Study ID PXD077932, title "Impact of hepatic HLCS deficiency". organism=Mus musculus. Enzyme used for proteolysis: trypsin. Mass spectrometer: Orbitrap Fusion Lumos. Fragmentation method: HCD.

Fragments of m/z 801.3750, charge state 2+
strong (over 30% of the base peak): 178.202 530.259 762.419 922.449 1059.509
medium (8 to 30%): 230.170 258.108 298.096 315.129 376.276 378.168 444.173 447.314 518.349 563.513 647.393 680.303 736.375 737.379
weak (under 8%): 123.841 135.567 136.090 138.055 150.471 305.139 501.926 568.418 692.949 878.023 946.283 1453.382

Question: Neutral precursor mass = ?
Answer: Subtract 1.00728 from the m/z and multiply the result by 2: 1600.735 Da.

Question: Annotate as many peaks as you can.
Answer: {"376.276": "y1 +K[TMT6plex]", "447.314": "y2 +A", "518.349": "y3 +A", "647.393": "y4 +E", "762.419": "y5 +D", "922.449": "y6 +C[Carbamidomethyl]", "1059.509": "y7 +H", "530.259": "y7(2+)", "315.129": "b3 +DAQ", "444.173": "b4 +E", "680.303": "b6 +VH", "258.108": "internal QE", "298.096": "internal HC[Carbamidomethyl]", "230.170": "cleaved tag"}

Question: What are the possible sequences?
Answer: DAQEVHC[Carbamidomethyl]DEAAK[TMT6plex]
ID confidence: 99%